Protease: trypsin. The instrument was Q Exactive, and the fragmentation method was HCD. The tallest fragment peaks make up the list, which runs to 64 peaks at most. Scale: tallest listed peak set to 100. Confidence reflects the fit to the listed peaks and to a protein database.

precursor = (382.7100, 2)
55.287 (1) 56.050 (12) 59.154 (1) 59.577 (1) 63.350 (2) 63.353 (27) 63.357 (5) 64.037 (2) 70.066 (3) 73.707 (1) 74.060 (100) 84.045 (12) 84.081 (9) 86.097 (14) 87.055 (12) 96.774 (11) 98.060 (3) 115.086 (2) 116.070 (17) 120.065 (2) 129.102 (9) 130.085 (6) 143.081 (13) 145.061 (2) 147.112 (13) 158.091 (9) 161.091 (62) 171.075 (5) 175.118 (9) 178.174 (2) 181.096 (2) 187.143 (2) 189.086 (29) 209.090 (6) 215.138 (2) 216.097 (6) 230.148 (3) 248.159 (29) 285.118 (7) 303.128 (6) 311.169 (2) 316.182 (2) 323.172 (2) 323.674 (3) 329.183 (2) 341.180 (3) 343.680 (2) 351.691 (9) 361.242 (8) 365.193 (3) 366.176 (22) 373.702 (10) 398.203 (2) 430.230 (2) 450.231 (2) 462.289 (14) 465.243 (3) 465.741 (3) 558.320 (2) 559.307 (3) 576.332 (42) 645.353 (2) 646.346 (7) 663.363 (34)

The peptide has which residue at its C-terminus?
K, lysine.

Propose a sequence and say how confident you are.
1. TSNTITK, probability 0.99

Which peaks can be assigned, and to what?
m/z 74.060: a1
m/z 161.091: a2
m/z 576.332: y5
m/z 663.363: y6
m/z 189.086: b2
m/z 248.159: y2
m/z 86.097: immonium L/I
m/z 462.289: y4
m/z 147.112: y1
m/z 87.055: immonium N
m/z 373.702: p-H2O++
m/z 129.102: y1-H2O
m/z 84.081: immonium K-NH3
m/z 361.242: y3
m/z 285.118: b3-H2O
m/z 130.085: y1-NH3
m/z 216.097: NT internal
m/z 303.128: b3
m/z 171.075: b2-H2O
m/z 230.148: y2-H2O
m/z 323.674: y6-NH3++
m/z 559.307: y5-NH3
m/z 187.143: TI-CO internal
m/z 645.353: y6-H2O
m/z 215.138: TI internal
m/z 558.320: y5-H2O
m/z 329.183: NTI internal
m/z 430.230: NTIT internal
m/z 311.169: NTI-H2O internal
m/z 316.182: TIT internal

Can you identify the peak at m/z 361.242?
Peak m/z 361.242 -> y3: the last 3 residues (ITK), charge 1+.

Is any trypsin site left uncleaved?
No, none.